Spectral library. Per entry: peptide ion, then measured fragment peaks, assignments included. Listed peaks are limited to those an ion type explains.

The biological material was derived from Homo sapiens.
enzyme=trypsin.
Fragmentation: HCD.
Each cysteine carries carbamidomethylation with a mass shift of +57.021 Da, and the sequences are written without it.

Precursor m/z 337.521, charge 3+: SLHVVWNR
m=110.07 h=49 = H immonium; m=158.09 h=5 = y1-NH3
m=159.09 h=56 = W immonium; m=173.13 h=34 = a2
m=175.12 h=37 = y1; m=209.14 h=22 = HV-CO internal
m=223.16 h=6 = LH-CO internal; m=229.61 h=16 = y3-NH3++
m=237.13 h=25 = HV internal; m=251.15 h=31 = LH internal
m=272.13 h=42 = y2-NH3; m=289.16 h=63 = y2
m=320.17 h=40 = b3-H2O; m=350.22 h=12 = LHV internal
m=405.72 h=11 = y6++; m=409.26 h=10 = a4
m=419.24 h=7 = b4-H2O; m=437.25 h=36 = b4
m=458.21 h=13 = y3-NH3; m=475.24 h=100 = y3
m=508.32 h=4 = a5; m=536.32 h=7 = b5
m=574.31 h=35 = y4; m=673.38 h=35 = y5
Confidence in the match: almost certain

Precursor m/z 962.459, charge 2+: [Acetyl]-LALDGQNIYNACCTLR
m=136.08 h=10 = Y immonium; m=175.12 h=33 = y1
m=186.09 h=7 = GQ internal; m=199.14 h=100 = a2
m=209.13 h=64 = b2-H2O; m=215.14 h=7 = TL internal
m=227.14 h=92 = b2; m=288.20 h=9 = y2
m=322.21 h=21 = b3-H2O; m=340.22 h=9 = b3
m=389.25 h=7 = y3; m=455.25 h=32 = b4
m=512.27 h=13 = b5; m=549.28 h=8 = y4
m=640.33 h=12 = b6; m=709.31 h=20 = y5
m=754.37 h=9 = b7; m=780.35 h=22 = y6
m=894.39 h=43 = y7; m=1040.43 h=8 = y8-NH3
m=1057.46 h=88 = y8; m=1170.54 h=22 = y9
m=1267.56 h=8 = y10-NH3; m=1284.58 h=48 = y10
m=1395.62 h=9 = y11-NH3; m=1412.64 h=9 = y11
m=1452.64 h=10 = y12-NH3; m=1469.66 h=27 = y12
m=1567.67 h=9 = y13-NH3; m=1584.69 h=26 = y13
m=1697.77 h=12 = y14
Confidence in the match: almost certain

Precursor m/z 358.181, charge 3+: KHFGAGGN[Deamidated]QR
m=110.07 h=10 = H immonium; m=115.05 h=4 = GG internal
m=120.08 h=32 = F immonium; m=129.07 h=3 = GA internal
m=175.12 h=18 = y1; m=201.09 h=4 = y3-NH3++
m=205.10 h=5 = FG internal; m=209.61 h=10 = y3++
m=238.12 h=10 = y4++; m=249.13 h=11 = b2-NH3
m=266.16 h=11 = b2; m=285.13 h=5 = HF internal
m=285.17 h=4 = y2-H2O; m=286.15 h=13 = y2-NH3
m=303.18 h=100 = y2; m=342.16 h=5 = HFG internal
m=401.18 h=4 = y3-NH3; m=413.19 h=4 = HFGA internal
m=418.20 h=20 = y3; m=453.22 h=7 = b4-NH3
m=470.25 h=7 = b4; m=475.23 h=18 = y4
m=532.25 h=29 = y5; m=603.28 h=4 = y6
m=660.31 h=5 = y7
Confidence in the match: almost certain

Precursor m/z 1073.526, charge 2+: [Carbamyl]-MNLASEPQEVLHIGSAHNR
m=147.06 h=10 = a1; m=175.12 h=13 = y1
m=198.12 h=4 = PQ-CO internal; m=200.14 h=5 = NL-CO internal
m=226.12 h=13 = PQ internal; m=228.13 h=8 = NL internal
m=272.07 h=6 = b2-NH3; m=289.10 h=100 = b2
m=289.16 h=4 = y2; m=299.17 h=4 = NLA internal
m=337.15 h=4 = EPQ-H2O internal; m=355.16 h=17 = EPQ internal
m=374.19 h=14 = a3; m=385.15 h=8 = b3-NH3
m=402.18 h=61 = b3; m=426.22 h=9 = y3
m=454.23 h=14 = PQEV internal; m=473.22 h=15 = b4
m=567.31 h=6 = PQEVL internal; m=584.29 h=8 = y5
m=624.29 h=4 = y6-NH3; m=641.31 h=56 = y6
m=671.28 h=5 = b6-H2O; m=704.37 h=7 = PQEVLH internal
m=754.40 h=31 = y7; m=874.43 h=6 = y8-NH3
m=891.46 h=42 = y8; m=1004.54 h=26 = y9
m=1103.61 h=16 = y10; m=1232.65 h=6 = y11
m=1457.76 h=36 = y13; m=1673.83 h=5 = y15
m=1674.83 h=6 = y15 13C
Confidence in the match: almost certain

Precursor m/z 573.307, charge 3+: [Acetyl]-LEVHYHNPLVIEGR
m=110.07 h=43 = H immonium; m=128.11 h=100 = a1
m=136.08 h=12 = Y immonium; m=175.12 h=26 = y1
m=183.15 h=31 = PL-CO internal; m=185.16 h=25 = LV-CO internal
m=211.14 h=29 = PL internal; m=213.16 h=21 = LV internal
m=232.14 h=44 = y2; m=237.13 h=14 = VH internal
m=252.11 h=14 = HN internal; m=257.15 h=30 = a2
m=267.13 h=12 = b2-H2O; m=273.13 h=17 = HY-CO internal
m=285.14 h=36 = b2; m=301.13 h=25 = HY internal
m=310.21 h=12 = PLV internal; m=361.18 h=22 = y3
m=392.24 h=19 = y7++; m=400.20 h=12 = VHY internal
m=411.20 h=18 = b6++
Confidence in the match: almost certain

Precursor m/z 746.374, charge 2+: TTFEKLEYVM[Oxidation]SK
m=120.08 h=45 = F immonium; m=129.10 h=60 = y1-H2O
m=130.09 h=12 = y1-NH3; m=175.11 h=14 = a2
m=203.10 h=42 = b2; m=234.14 h=48 = y2
m=277.12 h=19 = FE internal; m=317.18 h=23 = y3-CH4SO
m=332.16 h=57 = b3-H2O; m=381.18 h=48 = y3
m=480.25 h=15 = y4; m=507.27 h=17 = y8++
m=579.31 h=14 = y5-CH4SO; m=643.31 h=53 = y5
m=645.32 h=52 = y10++; m=695.84 h=12 = y11++
m=702.37 h=18 = b6-H2O; m=720.39 h=40 = b6
m=772.35 h=61 = y6; m=849.43 h=20 = b7
m=885.43 h=100 = y7; m=1012.49 h=22 = b8
m=1013.52 h=59 = y8; m=1142.58 h=18 = y9
Confidence in the match: almost certain